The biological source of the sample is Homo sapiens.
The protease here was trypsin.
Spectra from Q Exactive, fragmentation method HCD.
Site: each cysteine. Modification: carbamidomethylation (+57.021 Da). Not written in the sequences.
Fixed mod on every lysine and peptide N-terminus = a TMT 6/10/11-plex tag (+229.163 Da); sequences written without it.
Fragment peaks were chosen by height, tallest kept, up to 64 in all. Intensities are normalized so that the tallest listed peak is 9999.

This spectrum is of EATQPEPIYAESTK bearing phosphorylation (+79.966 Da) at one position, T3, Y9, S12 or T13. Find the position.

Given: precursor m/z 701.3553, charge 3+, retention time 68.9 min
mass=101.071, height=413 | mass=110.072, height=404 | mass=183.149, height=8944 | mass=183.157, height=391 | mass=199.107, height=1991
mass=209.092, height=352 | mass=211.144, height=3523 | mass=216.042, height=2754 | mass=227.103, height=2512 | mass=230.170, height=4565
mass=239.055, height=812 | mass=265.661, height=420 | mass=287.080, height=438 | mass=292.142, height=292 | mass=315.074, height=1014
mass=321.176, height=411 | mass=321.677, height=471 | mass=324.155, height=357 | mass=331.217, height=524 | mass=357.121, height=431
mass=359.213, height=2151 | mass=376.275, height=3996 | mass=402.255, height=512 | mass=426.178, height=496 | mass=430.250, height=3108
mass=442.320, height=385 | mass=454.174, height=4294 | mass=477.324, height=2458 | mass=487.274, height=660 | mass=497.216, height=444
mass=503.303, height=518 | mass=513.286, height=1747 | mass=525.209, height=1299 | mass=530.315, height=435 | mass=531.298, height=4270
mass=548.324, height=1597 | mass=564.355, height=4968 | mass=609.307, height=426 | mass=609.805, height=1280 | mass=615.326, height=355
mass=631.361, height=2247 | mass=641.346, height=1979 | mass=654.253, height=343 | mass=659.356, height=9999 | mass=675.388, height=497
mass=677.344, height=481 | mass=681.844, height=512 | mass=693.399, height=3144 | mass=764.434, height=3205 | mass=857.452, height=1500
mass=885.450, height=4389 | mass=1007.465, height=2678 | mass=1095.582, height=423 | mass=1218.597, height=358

The evidence from y3 at 564.355, y4 at 693.399 and y5 at 764.434 fits Y9 and not S12. Looking at y3 at 564.355, y4 at 693.399 and y5 at 764.434, the match is with Y9, not with T13. The signal assigned to b3 at 531.298, b4 at 659.356 and b6 at 885.450 is compatible with Y9 and not with T3. Assigned site Y9: EATQPEPIY(+79.97)AESTK.

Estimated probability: 0.99
Matched peaks:
| m/z | ion |
|---|---|
| 659.36 | b4 |
| 183.15 | int PI-CO |
| 564.36 | y3 |
| 230.17 | cleaved tag |
| 885.45 | b6 |
| 454.17 | int PIY(+79.97) |
| 531.30 | b3 |
| 376.28 | y1 |
| 211.14 | int PI |
| 764.43 | y5 |
| 693.40 | y4 |
| 430.25 | b2 |
| 216.04 | immonium Y(ph) |
| 1007.47 | y6 |
| 227.10 | int PE |
| 477.32 | y2 |
| 631.36 | a4 |
| 359.21 | b1 |
| 199.11 | int PE-CO |
| 641.35 | b4-H2O |
| 513.29 | b3-H2O |
| 857.45 | a6 |
| 525.21 | int PIY(+79.97)A |
| 315.07 | int Y(+79.97)A |
| 331.22 | a1 |
| 503.30 | a3 |
| 402.26 | a2 |
| 675.39 | y4-H2O |
| 287.08 | int Y(+79.97)A-CO |
| 357.12 | int IY(+79.97) |
| 609.31 | y8++ |
| 1095.58 | b8 |
| 101.07 | immonium Q |
| 324.16 | int PEP |
| 209.09 | int PE-H2O |
| 654.25 | int PIY(+79.97)AE |